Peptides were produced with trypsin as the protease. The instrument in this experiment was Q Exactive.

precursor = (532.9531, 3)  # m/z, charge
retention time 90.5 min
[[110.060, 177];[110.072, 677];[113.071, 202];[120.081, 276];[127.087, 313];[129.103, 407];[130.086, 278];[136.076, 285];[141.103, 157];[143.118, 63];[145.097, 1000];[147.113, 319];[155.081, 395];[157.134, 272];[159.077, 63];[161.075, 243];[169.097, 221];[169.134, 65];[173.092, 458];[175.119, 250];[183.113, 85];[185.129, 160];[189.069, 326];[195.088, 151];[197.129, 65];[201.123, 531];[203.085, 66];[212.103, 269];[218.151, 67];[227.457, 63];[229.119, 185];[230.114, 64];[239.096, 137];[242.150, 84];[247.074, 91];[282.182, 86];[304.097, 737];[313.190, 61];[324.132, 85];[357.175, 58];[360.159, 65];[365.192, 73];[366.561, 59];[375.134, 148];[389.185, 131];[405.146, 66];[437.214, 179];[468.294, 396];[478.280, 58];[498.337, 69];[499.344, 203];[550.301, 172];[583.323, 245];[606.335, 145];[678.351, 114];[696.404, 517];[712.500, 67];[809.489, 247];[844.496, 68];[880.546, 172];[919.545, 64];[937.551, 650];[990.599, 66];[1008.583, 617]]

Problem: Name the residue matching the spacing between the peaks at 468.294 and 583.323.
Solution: A difference of 115.029 is observed; it matches aspartate (D), residue mass 115.027.

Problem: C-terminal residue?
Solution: Lysine, i.e. K.

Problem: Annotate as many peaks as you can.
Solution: y1 +K = 147.113, y4 +HAL = 468.294, y5 +D = 583.323, y6 +I = 696.404, y7 +I = 809.489, y9 +GA = 937.551, y10 +A = 1008.583, b2 +AT = 173.092, b3 +G = 230.114, y1-18 = 129.103, y1-17 = 130.086, y9-18 = 919.545, b2-18 = 155.081, b3-18 = 212.103, a2 = 145.097, int(IA-28) = 157.134, int(TG) = 159.077, int(GM-28) = 161.075, int(IA) = 185.129, int(GM) = 189.069, int(DI-28) = 201.123, int(DI) = 229.119, int(IAG) = 242.150, int(MD) = 247.074, int(GMD) = 304.097, int(IAGA) = 313.190, int(DHA) = 324.132, int(DIAG) = 357.175, int(MDI) = 360.159, int(TGMD) = 405.146, int(IDHA) = 437.214, immonium H = 110.072

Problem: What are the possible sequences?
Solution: ATGMDIAGAIIDHALK (high, 99%)